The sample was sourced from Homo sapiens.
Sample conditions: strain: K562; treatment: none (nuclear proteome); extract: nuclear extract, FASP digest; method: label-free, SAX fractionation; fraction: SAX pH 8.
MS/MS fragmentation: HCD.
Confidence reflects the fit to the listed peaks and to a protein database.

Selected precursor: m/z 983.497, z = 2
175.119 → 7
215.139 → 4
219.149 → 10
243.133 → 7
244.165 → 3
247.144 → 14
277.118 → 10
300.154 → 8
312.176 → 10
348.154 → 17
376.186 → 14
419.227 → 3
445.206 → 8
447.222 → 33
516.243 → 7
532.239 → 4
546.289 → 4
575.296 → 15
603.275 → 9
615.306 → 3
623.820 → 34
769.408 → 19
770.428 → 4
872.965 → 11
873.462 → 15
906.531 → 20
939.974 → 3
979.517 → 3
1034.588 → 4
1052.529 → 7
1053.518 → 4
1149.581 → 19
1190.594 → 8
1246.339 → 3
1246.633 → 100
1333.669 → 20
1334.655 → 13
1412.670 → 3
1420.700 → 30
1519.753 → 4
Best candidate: VFEAVSSPPPADLC[+57.0215]HALR, probability 99%
Bond coverage: 10 of 17
Protein: Elongation factor 1-beta (EEF1B2, P24534)
Observed mass: 1964.979 Da
Peak labels:
175.119 y1+
219.149 a2+
247.144 b2+
277.118 internal FE
300.154 internal EAV
348.154 internal FEA
376.186 b3+
419.227 a4+
447.222 b4+
546.289 b5+
575.296 y10++
615.306 b6-H2O+
623.820 y11++
769.408 y6+
1052.529 y9+
1149.581 y10+
1246.633 y11+
1333.669 y12+
1420.700 y13+
1519.753 y14+